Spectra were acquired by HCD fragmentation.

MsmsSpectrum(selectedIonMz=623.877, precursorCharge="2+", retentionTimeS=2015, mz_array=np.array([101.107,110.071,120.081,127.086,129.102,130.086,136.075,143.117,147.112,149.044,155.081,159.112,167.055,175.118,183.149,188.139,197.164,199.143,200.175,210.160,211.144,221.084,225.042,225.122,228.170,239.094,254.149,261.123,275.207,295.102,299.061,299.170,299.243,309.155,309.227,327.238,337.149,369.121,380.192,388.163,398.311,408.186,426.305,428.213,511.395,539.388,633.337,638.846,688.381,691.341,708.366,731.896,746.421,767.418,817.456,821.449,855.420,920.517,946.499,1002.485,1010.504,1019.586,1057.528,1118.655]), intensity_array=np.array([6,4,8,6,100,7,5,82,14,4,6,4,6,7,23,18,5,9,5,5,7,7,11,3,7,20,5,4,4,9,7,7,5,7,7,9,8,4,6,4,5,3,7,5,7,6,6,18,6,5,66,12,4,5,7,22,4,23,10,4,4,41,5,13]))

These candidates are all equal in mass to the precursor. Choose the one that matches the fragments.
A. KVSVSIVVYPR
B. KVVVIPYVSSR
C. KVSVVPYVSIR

Which one? B, KVVVIPYVSSR.

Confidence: secure, 99%
Labelled peaks: y1 at 175.118 | y6 at 708.366 | y7 at 821.449 | y8 at 920.517 | y9 at 1019.586 | y10 at 1118.655 | b2 at 228.170 | b3 at 327.238 | b4 at 426.305 | b5 at 539.388 | y6-NH3 at 691.341 | b2-H2O at 210.160 | b2-NH3 at 211.144 | b3-H2O at 309.227 | a1 at 101.107 | a2 at 200.175 | a3 at 299.243 | a4 at 398.311 | a5 at 511.395 | imm. Y at 136.075